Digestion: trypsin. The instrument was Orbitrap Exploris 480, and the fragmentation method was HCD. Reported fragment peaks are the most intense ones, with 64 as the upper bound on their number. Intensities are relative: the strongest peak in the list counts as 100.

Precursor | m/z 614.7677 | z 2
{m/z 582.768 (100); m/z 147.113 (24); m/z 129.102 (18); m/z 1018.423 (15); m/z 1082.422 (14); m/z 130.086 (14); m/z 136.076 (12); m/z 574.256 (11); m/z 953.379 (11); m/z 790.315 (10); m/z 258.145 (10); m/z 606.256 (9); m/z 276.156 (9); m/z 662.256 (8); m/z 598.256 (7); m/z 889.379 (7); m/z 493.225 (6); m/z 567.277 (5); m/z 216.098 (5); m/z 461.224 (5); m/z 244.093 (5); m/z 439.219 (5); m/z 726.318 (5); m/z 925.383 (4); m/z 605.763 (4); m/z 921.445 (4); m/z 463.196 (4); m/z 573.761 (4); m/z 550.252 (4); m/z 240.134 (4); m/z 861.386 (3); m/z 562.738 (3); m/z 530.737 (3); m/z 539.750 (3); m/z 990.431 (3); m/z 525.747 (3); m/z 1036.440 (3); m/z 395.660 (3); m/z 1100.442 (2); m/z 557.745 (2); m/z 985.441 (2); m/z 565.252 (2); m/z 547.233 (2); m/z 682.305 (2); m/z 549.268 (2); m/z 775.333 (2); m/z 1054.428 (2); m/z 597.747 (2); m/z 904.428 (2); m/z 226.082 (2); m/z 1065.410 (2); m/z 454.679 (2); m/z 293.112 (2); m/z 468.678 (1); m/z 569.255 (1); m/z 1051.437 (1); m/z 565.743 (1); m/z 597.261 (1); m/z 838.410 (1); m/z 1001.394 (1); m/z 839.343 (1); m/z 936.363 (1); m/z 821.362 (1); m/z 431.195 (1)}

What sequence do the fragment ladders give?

The precursor ion at m/z 614.7677 carries charge 2+, so its neutral mass is 1227.521 Da.

y ladder from the C-terminus, baseline water + proton = 19.018:
y1 147.113: +128.095 = K
y2 276.156: +129.043 = E
y3 439.219: +163.063 = Y
y4 567.277: +128.058 = Q
y5 682.305: +115.028 = D
y6 838.410: +156.105 = R
y7 985.441: +147.031 = M(+15.99)
Difference between MH+ and the last y ion: 243.09 = a gap consistent with D + Q, or E + N, or G + W

b series | from N-terminus | start H+ (1.007):
b2 244.093: +243.086 = a gap consistent with D + Q, or E + N, or G + W
b4 547.233: +303.140 = a gap consistent with M(+15.99) + R
b5 662.256: +115.023 = D
b6 790.315: +128.059 = Q
b7 953.379: +163.064 = Y
b8 1082.422: +129.043 = E
Beyond the last b ion, up to the whole peptide (MH+, less water): 128.10 = K

From these steps alone: (243.086 Da)M(+15.99)RDQYEK.

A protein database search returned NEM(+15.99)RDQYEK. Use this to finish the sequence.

- NE: calculated 243.086, observed 243.086
Total: 1227.519 Da calculated, 1227.521 Da from the precursor.

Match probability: 99%
Assigned peaks: y1-H2O 129.102, y1-NH3 130.086, immonium Y 136.076, y1 147.113, a2 216.098, b2-H2O 226.082, b2 244.093, y2-H2O 258.145, y2 276.156, internal-YE 293.112, b6++ 395.660, y3 439.219, y7-CH4SO++ 461.224, b7-NH3++ 468.678, y7++ 493.225, y8-CH4SO++ 525.747, b4 547.233, y4-H2O 549.268, y4-NH3 550.252, y8++ 557.745, y4 567.277, p-CH4SO++ 582.768, b5-CH4SO 598.256, p-H2O++ 605.763, p-NH3++ 606.256, b5 662.256, y5 682.305, b6-CH4SO 726.318, b6 790.315, y6 838.410, b7-CH4SO 889.379, y7-CH4SO 921.445, a7 925.383, b7 953.379, y7 985.441, b8-CH4SO 1018.423, a8 1054.428, b8 1082.422